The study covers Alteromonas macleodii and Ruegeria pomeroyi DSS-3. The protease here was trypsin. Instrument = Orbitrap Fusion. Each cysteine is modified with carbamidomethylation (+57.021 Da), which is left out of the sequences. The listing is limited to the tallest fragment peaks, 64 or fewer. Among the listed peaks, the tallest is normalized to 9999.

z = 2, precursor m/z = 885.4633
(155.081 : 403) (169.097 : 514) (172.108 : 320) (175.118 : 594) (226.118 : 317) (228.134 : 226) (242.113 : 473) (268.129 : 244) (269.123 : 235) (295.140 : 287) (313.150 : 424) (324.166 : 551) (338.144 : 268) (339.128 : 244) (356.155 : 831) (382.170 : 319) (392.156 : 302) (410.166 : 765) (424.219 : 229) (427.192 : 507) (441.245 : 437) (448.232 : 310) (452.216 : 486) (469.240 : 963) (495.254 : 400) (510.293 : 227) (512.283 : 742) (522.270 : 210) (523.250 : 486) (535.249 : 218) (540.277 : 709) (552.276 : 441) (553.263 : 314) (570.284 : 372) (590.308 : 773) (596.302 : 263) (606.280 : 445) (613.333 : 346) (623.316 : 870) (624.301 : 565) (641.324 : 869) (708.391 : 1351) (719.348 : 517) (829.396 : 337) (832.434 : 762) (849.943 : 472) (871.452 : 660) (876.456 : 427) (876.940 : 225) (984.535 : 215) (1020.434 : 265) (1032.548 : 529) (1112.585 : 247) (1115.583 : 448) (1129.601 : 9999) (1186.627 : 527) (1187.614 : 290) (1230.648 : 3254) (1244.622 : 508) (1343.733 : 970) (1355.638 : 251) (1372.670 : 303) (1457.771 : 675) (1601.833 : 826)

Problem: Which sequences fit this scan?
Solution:
* APGSNLTPSLLEAAAMAR (99%)

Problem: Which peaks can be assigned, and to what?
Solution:
155.081 → PG internal
169.097 → b2
175.118 → y1
226.118 → b3
228.134 → NL internal
242.113 → PGS internal
295.140 → b4-H2O
313.150 → b4
356.155 → PGSN internal
410.166 → b5-NH3
427.192 → b5
448.232 → y4
469.240 → PGSNL internal
512.283 → a6
522.270 → b6-H2O
523.250 → b6-NH3
540.277 → b6
570.284 → PGSNLT internal
590.308 → y6
613.333 → a7
623.316 → b7-H2O
624.301 → b7-NH3
641.324 → b7
719.348 → y7
832.434 → y8
849.943 → y17++
876.456 → p-H2O++
1032.548 → y10
1112.585 → y11-NH3
1129.601 → y11
1230.648 → y12
1343.733 → y13
1457.771 → y14
1601.833 → y16
Probable co-eluting peptide: GGPGMQEMLYPTSYLK, charge 2, m/z 886.42; its peaks: b4 269.123, y4 510.293, y6 708.391, y7 871.452, y8 984.535, y9 1115.583, y10 1244.622, y11 1372.670